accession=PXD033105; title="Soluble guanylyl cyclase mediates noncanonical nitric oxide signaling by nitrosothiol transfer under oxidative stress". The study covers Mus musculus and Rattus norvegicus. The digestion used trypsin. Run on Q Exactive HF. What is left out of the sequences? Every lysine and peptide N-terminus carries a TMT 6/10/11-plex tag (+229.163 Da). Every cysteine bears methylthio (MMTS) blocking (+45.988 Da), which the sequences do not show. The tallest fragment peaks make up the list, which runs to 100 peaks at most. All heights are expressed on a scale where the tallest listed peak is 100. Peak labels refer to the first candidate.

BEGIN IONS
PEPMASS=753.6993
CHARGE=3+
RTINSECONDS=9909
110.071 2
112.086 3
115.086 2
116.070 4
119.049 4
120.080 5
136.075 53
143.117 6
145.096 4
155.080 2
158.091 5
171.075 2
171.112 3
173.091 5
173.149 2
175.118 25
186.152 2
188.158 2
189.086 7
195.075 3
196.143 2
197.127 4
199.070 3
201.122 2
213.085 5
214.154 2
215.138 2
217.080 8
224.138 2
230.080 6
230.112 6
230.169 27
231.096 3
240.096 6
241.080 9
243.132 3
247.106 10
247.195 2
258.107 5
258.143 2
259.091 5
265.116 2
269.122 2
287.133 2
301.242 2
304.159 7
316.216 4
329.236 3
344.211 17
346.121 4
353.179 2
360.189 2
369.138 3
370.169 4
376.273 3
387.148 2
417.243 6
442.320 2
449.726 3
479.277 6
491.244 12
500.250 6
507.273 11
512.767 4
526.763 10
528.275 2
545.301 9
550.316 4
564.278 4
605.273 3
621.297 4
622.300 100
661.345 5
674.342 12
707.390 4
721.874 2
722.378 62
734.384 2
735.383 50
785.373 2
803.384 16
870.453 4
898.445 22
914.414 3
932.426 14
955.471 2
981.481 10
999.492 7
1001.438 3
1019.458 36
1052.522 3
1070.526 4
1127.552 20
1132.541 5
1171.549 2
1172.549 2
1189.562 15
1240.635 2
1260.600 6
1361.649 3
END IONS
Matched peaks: {"Imm-R-NH3": 112.086, "Imm-Y": 136.075, "internal-GL-CO": 143.117, "internal-TA-CO": 145.096, "internal-TA-H2O": 155.080, "y1-NH3": 158.091, "internal-GL": 171.112, "internal-TA": 173.091, "y1": 175.118, "internal-SE-CO": 189.086, "internal-SE-H2O": 199.070, "internal-LS": 201.122, "internal-LE-CO": 215.138, "internal-SE": 217.080, "internal-TAG": 230.112, "cleaved tag": 230.169, "internal-EE-CO": 231.096, "internal-EQ-H2O": 240.096, "internal-EE-H2O": 241.080, "internal-LE": 243.132, "internal-YT-H2O": 247.106, "internal-EQ": 258.107, "internal-GLS": 258.143, "internal-EE": 259.091, "internal-YT": 265.116, "y2-NH3": 287.133, "y2": 304.159, "a1": 316.216, "b1": 344.211, "internal-SEE": 346.121, "internal-EEQ-H2O": 369.138, "internal-EEQ": 387.148, "y3": 417.243, "a2": 479.277, "b2": 507.273, "y4-NH3": 528.275, "y4": 545.301, "b3-NH3": 605.273, "b3": 622.300, "y5": 674.342, "a4": 707.390, "b4": 735.383, "y6-H2O": 785.373, "y6": 803.384, "a5": 870.453, "b5": 898.445, "y7-H2O": 914.414, "y7": 932.426, "b6-H2O": 981.481, "b6": 999.492, "y8-H2O": 1001.438, "y8": 1019.458, "b7-H2O": 1052.522, "b7": 1070.526, "b8": 1127.552, "y9": 1132.541, "y10-H2O": 1171.549, "y10-H2O isotope": 1172.549, "y10": 1189.562, "b9": 1240.635, "y11": 1260.600, "y12": 1361.649}
Putative peptide: NYDIYTAGLSEEEQLER, probability 99%
PTMs: only the fixed ones; Chemical formula: C95[13C]4H152N23[15N]O36; Calculated mass: 2258.0906 Da; Matched intensity: 76%; Order not shown by the fragments: none